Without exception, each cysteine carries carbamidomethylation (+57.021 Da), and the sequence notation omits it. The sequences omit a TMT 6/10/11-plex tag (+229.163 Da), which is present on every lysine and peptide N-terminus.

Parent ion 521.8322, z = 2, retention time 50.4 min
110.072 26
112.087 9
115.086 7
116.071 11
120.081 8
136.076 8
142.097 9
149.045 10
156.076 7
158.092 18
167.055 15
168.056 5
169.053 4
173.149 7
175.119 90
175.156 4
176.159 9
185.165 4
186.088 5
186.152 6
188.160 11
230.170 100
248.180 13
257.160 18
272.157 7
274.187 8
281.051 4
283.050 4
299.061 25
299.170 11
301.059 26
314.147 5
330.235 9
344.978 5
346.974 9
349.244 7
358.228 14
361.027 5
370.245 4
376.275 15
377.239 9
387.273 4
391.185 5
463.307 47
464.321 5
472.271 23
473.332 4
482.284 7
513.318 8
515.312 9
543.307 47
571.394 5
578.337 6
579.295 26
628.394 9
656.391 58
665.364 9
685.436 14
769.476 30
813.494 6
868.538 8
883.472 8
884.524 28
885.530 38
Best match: QNALIVR, probability 50%; QNALLVR, probability 50%
Measured neutral mass: 1041.650 Da
Annotated peaks for the leading candidate: 112.09 [immonium R-NH3], 158.09 [y(1)-NH3], 175.12 [y(1)], 230.17 [intact tag], 257.16 [y(2)-NH3], 274.19 [y(2)], 299.17 [internal NAL], 330.24 [a(1)], 358.23 [b(1)], 370.25 [y(3)-NH3], 387.27 [y(3)], 472.27 [b(2)], 513.32 [parent-NH3++], 515.31 [a(3)], 543.31 [b(3)], 571.39 [y(5)], 628.39 [a(4)], 656.39 [b(4)], 685.44 [y(6)], 769.48 [b(5)], 868.54 [b(6)]

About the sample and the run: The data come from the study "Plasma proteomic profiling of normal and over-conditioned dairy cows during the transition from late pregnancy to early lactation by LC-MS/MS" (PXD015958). The sample under study is from Bos taurus. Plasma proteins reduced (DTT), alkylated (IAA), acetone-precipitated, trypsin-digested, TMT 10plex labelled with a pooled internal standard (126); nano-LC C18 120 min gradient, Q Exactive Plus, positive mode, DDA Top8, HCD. Recorded for this sample: strain: Holstein; material: blood plasma. Digestion enzyme: trypsin. What were the spectra measured on? Q Exactive Plus.